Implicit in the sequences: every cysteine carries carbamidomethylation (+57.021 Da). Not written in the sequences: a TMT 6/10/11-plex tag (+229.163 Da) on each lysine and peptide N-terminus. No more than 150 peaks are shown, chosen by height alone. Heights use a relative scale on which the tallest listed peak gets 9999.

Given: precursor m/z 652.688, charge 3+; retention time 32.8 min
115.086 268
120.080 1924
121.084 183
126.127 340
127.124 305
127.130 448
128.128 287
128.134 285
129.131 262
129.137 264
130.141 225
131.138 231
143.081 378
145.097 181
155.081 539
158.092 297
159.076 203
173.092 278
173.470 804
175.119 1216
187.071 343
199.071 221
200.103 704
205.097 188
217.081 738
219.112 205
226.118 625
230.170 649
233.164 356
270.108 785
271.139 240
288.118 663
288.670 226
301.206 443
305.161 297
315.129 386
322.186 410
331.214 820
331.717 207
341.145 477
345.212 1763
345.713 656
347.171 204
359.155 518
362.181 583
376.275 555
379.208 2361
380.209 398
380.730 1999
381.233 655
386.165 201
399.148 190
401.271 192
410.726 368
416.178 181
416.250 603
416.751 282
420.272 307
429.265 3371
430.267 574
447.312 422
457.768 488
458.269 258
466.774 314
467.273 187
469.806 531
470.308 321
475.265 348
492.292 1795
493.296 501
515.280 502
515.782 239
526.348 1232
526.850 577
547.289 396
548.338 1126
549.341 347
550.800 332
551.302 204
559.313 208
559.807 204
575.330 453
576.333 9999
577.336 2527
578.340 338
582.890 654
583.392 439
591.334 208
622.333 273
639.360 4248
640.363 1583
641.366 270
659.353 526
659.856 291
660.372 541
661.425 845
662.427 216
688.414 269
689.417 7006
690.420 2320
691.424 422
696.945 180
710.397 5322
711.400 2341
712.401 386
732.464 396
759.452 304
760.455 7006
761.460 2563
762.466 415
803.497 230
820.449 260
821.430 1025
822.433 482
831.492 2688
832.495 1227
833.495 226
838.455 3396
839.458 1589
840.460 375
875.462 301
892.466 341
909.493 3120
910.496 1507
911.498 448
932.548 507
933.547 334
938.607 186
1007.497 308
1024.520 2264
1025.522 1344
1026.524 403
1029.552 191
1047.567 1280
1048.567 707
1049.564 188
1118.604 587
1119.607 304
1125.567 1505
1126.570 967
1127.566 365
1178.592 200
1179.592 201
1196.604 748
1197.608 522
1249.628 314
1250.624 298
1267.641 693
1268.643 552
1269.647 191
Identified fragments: 576.333 (b3) | 689.417 (b4) | 760.455 (b5) | 710.397 (y6) | 639.360 (y5) | 838.455 (y7) | 429.265 (b2) | 909.493 (y8) | 831.492 (b6) | 761.460 (b5+i) | 577.336 (b3+i) | 379.208 (y3) | 711.400 (y6+i) | 690.420 (b4+i) | 1024.520 (y9) | 120.080 (F immonium) | 492.292 (y4) | 839.458 (y7+i) | 640.363 (y5+i) | 910.496 (y8+i) | 1125.567 (y10) | 1025.522 (y9+i) | 1047.567 (b8) | 832.495 (b6+i) | 175.119 (y1) | 548.338 (a3) | 821.430 (y7-NH3) | 1126.570 (y10+i) | 661.425 (a4) | 270.108 (internal ATD-H2O) | 1196.604 (y11) | 217.081 (internal TD) | 1048.567 (b8+i) | 200.103 (internal AQ) | 1267.641 (y12) | 288.118 (internal ATD) | 230.170 (tag ion) | 1118.604 (b9) | 362.181 (y3-NH3) | 430.267 (b2+i) | 1268.643 (y12+i) | 155.081 (internal AT-H2O) | 1197.608 (y11+i) | 359.155 (internal AATD) | 493.296 (y4+i) | 822.433 (y7-NH3+i) | 127.130 (reporter ion) | 911.498 (y8+2i) | 301.206 (b1) | 691.424 (b4+2i) | 762.466 (b5+2i) | 322.186 (y2) | 1026.524 (y9+2i) | 380.209 (y3+i) | 732.464 (a5) | 315.129 (internal DAQ) | 712.401 (y6+2i) | 143.081 (internal AA) | 840.460 (y7+2i) | 1127.566 (y10+2i) | 475.265 (y4-NH3) | 549.341 (a3+i) | 187.071 (internal DA) | 892.466 (y8-NH3) | 126.127 (reporter ion) | 578.340 (b3+2i) | 1249.628 (y12-H2O) | 1007.497 (y9-NH3) | 127.124 (reporter ion) | 1119.607 (b9+i) | 1250.624 (y12-H2O+i) | 158.092 (y1-NH3) | 305.161 (y2-NH3) | 128.128 (reporter ion) | 128.134 (reporter ion) | 173.092 (internal AT) | 622.333 (y5-NH3) | 641.366 (y5+2i) | 115.086 (internal AA-CO) | 129.137 (reporter ion) | 129.131 (reporter ion) | 271.139 (internal AQA) | 131.138 (reporter ion) | 803.497 (a6) | 833.495 (b6+2i) | 130.141 (reporter ion) | 199.071 (internal TD-H2O) | 662.427 (a4+i) | 559.313 (b3-NH3) | 219.112 (internal AF) | 347.171 (internal QAF) | 159.076 (internal DA-CO) | 1179.592 (y11-H2O+i) | 386.165 (internal DAQA) | 1178.592 (y11-H2O) | 401.271 (a2) | 1269.647 (y12+2i) | 1029.552 (b8-H2O) | 205.097 (internal GF) | 1049.564 (b8+2i) | 121.084 (F immonium+i) | 416.178 (internal TDAQ) | 145.097 (internal AT-CO)
Call: AQFIAATDAQAFIGFR (confidence 0.99)
Modifications: only the fixed ones | Chemical formula: C88[13C]4H139N22[15N]O24 | Theoretical neutral mass: 1955.0468 Da | Cleavages seen: 15 of 15 | From protein: Tryptophan synthase (CTHT_0000630, G0RYU7) | Species: Chaetomium thermophilum | Residues the ladder does not order: none

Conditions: Sample organism: Thermochaetoides thermophila. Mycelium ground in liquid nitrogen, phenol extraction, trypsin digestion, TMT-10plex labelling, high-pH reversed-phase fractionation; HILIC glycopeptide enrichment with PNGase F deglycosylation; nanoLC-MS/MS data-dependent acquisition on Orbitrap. The peptides come from proteins digested with trypsin. Instrument used: Q Exactive Plus. Fragmentation used: HCD.